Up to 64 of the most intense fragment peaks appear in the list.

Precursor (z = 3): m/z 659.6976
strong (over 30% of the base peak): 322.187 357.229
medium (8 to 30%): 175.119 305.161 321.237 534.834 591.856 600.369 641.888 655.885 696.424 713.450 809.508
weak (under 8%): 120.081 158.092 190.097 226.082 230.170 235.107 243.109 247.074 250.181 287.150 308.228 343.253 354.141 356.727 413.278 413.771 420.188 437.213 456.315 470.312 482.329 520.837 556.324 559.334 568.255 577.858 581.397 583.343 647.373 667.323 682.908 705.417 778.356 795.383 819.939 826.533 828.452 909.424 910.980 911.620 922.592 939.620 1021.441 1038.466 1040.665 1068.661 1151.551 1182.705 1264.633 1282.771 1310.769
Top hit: (tmt)-IRVDIIENQVMDFR
Estimated confidence: high, 99%
Modifications: a TMT 6/10/11-plex tag on the N-terminus
Molecular formula: C84[13C]4H146N23[15N]O25S
Calculated mass: 1976.0716 Da
Protein: Glutathione S-transferase Mu 3 (GSTM3, P21266)
Ions assigned:
322.187: y2+
357.229: b4++
696.424: b4-NH3+
655.885: b9++
175.119: y1+
534.834: b7++
713.450: b4+
591.856: b8++
809.508: b5-NH3+
305.161: y2-NH3+
470.312: b6++
413.771: b5++
250.181: b2++
909.424: y7+
120.081: imm(F)
667.323: y5+
568.255: y4+
1182.705: b8+
1264.633: y10+
1038.466: y8+
826.533: b5+
1068.661: b7+
158.092: y1-NH3+
243.109: int. NQ
828.452: b12++
230.170: cleaved tag
647.373: b9-NH3++
482.329: b2-NH3+
795.383: y6+
939.620: b6+
437.213: y3+
922.592: b6-NH3+
1151.551: y9+
1282.771: a9+
581.397: b3-NH3+
819.939: b12-NH3++
1040.665: a7+
343.253: b1+
583.343: b8-NH3++
1021.441: y8-NH3+
247.074: int. MD
911.620: a6+
1310.769: b9+
420.188: y3-NH3+
778.356: y6-NH3+
705.417: b10++

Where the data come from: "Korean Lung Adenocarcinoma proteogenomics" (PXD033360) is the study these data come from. Sampled organism(s): Homo sapiens. Sample details: material: lung tissue; clinical group: never-smoker lung adenocarcinoma without EGFR or ALK alteration; extract: tryptic peptides, high-pH reversed-phase fraction, global proteome; fraction: 3. Digestion protease: trypsin. The instrument was Q Exactive, and the fragmentation method was HCD.